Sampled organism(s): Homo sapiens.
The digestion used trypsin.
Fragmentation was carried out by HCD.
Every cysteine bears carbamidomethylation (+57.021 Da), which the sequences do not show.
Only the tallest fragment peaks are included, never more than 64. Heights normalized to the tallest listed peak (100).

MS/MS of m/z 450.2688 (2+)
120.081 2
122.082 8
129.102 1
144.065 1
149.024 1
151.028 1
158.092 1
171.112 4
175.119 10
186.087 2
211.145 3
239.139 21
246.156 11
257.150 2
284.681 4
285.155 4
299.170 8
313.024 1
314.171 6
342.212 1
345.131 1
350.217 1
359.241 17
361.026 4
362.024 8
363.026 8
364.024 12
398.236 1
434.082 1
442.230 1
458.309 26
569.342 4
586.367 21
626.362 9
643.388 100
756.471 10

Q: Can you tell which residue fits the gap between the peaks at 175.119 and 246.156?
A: Gap of 71.037 observed, consistent with residue mass 71.037 for alanine (A).

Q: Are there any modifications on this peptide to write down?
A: Yes. Reportable: acetylation on the N-terminus.

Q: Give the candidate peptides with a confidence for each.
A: [Acetyl]-TIGQVLAR
Conf.: 99%

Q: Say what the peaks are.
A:
175.119,y1
246.156,y2
359.241,y3
458.309,y4
586.367,y5
643.388,y6
756.471,y7
144.065,b1
257.150,b2
314.171,b3
442.230,b4
158.092,y1-NH3
342.212,y3-NH3
569.342,y5-NH3
626.362,y6-NH3
239.139,b2-H2O
171.112,IG internal
186.087,GQ internal
285.155,GQV internal
299.170,IGQ internal